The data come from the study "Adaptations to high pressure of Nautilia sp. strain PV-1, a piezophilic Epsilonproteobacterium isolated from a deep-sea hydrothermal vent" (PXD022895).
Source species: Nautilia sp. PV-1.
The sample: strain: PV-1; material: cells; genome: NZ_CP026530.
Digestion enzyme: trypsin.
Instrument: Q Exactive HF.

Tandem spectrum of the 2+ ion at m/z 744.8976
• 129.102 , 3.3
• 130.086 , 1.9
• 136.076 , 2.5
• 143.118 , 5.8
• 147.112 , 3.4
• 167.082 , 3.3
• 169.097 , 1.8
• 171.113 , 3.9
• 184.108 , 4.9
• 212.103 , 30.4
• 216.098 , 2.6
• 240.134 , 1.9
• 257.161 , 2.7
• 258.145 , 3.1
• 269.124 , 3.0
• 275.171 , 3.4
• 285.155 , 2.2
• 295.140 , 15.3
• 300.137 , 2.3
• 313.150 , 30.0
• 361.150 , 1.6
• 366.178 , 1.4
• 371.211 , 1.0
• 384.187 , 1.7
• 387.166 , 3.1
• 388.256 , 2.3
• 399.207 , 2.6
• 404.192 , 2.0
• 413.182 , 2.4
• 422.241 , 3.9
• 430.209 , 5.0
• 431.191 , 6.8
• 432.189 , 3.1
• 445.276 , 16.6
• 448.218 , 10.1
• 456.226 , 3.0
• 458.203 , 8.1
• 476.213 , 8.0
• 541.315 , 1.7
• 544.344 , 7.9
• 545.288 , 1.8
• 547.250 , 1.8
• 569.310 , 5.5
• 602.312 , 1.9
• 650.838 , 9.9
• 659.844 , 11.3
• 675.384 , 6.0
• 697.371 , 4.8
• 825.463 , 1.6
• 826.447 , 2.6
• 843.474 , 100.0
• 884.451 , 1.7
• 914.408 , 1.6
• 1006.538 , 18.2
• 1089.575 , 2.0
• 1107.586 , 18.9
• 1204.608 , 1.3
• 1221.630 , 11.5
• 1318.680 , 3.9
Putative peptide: VAPNTYPAMVGLQK - 99%
Mods: none
Molecular formula: C67H109N17O19S
Calculated monoisotopic mass: 1487.7806 Da
Error: +0.0 ppm
Explained intensity: 84%
Measured neutral mass: 1487.781 Da
Order not shown by the fragments: V1-A2, P7-A8
Ions assigned: [(129.102, "y1-18"), (130.086, "y1-17"), (136.076, "Y immonium"), (143.118, "a2"), (147.112, "y1"), (169.097, "internal AP"), (171.113, "b2"), (184.108, "internal PN-28"), (212.103, "internal PN"), (216.098, "internal NT"), (257.161, "y2-18"), (258.145, "y2-17"), (275.171, "y2"), (295.140, "internal PNT-18"), (300.137, "internal PAM"), (313.150, "internal PNT"), (384.187, "internal APNT"), (388.256, "y3"), (399.207, "internal PAMV"), (422.241, "y8^2"), (445.276, "y4"), (456.226, "internal PAMVG"), (476.213, "internal PNTY"), (544.344, "y5"), (545.288, "y10-18^2"), (569.310, "internal PAMVGL"), (602.312, "y11-18^2"), (650.838, "y12-18^2"), (659.844, "y12^2"), (675.384, "y6"), (826.447, "y8-17"), (843.474, "y8"), (1006.538, "y9"), (1089.575, "y10-18"), (1107.586, "y10"), (1204.608, "y11-17"), (1221.630, "y11"), (1318.680, "y12")]